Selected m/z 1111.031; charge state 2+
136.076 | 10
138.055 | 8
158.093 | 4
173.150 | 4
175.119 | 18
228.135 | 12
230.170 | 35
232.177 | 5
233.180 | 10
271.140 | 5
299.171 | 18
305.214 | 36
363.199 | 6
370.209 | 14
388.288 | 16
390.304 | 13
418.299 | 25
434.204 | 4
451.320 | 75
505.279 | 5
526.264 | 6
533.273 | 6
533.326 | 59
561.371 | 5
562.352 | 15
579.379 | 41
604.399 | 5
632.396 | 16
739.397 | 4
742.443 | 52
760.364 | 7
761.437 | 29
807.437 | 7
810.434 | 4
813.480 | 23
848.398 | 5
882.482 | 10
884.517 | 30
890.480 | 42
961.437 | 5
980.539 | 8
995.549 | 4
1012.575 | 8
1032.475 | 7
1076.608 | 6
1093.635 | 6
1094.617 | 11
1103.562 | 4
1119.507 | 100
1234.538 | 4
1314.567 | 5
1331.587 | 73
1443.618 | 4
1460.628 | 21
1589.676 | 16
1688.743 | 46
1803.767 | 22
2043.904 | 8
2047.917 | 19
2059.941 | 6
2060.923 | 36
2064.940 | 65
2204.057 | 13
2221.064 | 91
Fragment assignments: 175.119 [y1], 363.199 [y3], 526.264 [y4], 760.364 [y6], 961.437 [y8], 1032.475 [y9], 1119.507 [y10], 1234.538 [y11], 1331.587 [y12], 1460.628 [y13], 1589.676 [y14], 1688.743 [y15], 1803.767 [y16], 418.299 [b1], 533.326 [b2], 632.396 [b3], 761.437 [b4], 890.480 [b5], 158.093 [y1-NH3], 1314.567 [y12-NH3], 390.304 [a1], 604.399 [a3], 2221.064 [precursor], 136.076 [immonium Y], 305.214 [cleaved tag]
Sequence: [+304.2071]-LDVEEPDSANSSFYSTR
Probability: 99%
Close rivals: -
Molecular formula: C89[13C]7H146N22[15N]2O36
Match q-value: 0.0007
Precursor neutral mass: 2220.047 Da
Stretches of unproven order: N10-S11, S12-F13, S15-T16

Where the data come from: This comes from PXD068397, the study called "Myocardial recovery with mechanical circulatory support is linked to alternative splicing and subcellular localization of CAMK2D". The sample was sourced from Homo sapiens. The proteins were cleaved with trypsin. MS used: Q Exactive HF-X. Multiply charged fragments may be listed at their singly charged m/z, since the data were charge-deconvoluted.